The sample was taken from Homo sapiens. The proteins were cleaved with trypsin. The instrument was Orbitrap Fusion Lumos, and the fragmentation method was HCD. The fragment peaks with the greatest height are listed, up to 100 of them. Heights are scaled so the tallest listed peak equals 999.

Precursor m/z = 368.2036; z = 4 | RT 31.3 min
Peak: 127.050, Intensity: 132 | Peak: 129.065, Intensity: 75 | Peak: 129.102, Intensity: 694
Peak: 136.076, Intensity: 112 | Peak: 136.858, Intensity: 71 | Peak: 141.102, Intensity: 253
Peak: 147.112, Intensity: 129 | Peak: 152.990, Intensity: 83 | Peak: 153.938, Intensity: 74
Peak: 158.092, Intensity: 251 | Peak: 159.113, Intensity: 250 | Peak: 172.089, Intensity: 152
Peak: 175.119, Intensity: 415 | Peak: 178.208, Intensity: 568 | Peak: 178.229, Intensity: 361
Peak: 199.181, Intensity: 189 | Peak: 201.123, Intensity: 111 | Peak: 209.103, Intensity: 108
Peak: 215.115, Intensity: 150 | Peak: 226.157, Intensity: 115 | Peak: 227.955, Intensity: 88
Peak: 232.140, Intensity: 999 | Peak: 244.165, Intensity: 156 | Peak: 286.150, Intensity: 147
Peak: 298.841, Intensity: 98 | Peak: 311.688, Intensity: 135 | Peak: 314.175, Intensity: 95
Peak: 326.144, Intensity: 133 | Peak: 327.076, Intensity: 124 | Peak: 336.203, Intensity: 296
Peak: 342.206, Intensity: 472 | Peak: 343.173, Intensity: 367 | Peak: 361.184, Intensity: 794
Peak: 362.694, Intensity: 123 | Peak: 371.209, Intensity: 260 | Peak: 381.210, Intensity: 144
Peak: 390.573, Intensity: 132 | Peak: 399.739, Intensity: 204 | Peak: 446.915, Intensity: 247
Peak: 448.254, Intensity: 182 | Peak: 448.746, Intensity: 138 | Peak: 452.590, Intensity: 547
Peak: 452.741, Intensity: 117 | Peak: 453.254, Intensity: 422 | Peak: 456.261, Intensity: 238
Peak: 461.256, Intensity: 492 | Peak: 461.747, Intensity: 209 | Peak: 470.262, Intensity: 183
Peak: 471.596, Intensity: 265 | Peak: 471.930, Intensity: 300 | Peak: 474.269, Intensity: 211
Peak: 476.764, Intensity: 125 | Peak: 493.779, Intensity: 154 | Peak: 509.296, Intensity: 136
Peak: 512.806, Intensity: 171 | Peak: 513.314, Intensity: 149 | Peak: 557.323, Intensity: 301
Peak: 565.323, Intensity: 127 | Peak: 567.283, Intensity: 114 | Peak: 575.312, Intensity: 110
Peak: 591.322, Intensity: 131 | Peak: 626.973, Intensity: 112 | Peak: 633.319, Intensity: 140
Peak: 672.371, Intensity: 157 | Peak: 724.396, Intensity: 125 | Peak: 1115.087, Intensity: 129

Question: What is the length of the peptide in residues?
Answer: A total of 11 residues.

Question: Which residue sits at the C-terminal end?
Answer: That is arginine (R).

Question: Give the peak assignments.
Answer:
158.09	y1-NH3
172.09	y3-H2O^2
175.12	y1
215.12	y2-NH3
232.14	y2
286.15	b2
343.17	y3-H2O
361.18	y3
448.25	b6^2
456.26	y4-H2O
474.27	y4
575.31	y5
672.37	y6

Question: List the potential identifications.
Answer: RENK[GG]RPTLEGR - 99%

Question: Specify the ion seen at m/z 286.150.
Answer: m/z 286.150 corresponds to b2, i.e. the first 2 residues (RE), charge 1+.

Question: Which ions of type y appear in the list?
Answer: y1, y2, y3, y4, y5 and y6.

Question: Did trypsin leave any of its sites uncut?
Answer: 1 found, after R1.